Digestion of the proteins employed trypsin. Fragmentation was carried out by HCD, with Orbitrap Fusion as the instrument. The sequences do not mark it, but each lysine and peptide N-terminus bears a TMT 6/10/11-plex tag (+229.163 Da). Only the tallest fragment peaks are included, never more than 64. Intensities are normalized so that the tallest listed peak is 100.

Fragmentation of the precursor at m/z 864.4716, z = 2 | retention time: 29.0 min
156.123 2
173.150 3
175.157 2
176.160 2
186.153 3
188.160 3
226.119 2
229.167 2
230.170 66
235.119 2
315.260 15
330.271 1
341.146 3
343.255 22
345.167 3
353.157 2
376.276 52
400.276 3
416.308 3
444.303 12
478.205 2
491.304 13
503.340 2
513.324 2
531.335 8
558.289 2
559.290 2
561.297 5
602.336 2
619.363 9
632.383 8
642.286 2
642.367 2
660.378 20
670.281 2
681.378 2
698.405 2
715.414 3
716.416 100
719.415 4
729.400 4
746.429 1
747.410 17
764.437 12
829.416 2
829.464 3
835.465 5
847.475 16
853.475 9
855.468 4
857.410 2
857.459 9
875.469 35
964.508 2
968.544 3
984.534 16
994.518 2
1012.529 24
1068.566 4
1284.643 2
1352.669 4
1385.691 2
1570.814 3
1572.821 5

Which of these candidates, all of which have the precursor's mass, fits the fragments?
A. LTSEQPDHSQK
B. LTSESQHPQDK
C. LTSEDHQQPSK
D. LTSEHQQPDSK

(B)

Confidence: 0.99
What each peak is: y1 = 376.276, y2 = 491.304, y3 = 619.363, y4 = 716.416, y5 = 853.475, y7 = 1068.566, y9 = 1284.643, y10 = 1385.691, b1 = 343.255, b2 = 444.303, b3 = 531.335, b4 = 660.378, b5 = 747.410, b6 = 875.469, b7 = 1012.529, b10 = 1352.669, y3-NH3 = 602.336, y4-H2O = 698.405, y5-H2O = 835.465, y6-NH3 = 964.508, b3-H2O = 513.324, b4-H2O = 642.367, b5-H2O = 729.400, b6-H2O = 857.459, b7-H2O = 994.518, a1 = 315.260, a2 = 416.308, a3 = 503.340, a4 = 632.383, a5 = 719.415, a6 = 847.475, a7 = 984.534, parent-H2O++ = 855.468, PQ internal = 226.119, HP internal = 235.119, PQD internal = 341.146, SQH internal = 353.157, HPQD internal = 478.205, tag ion = 230.170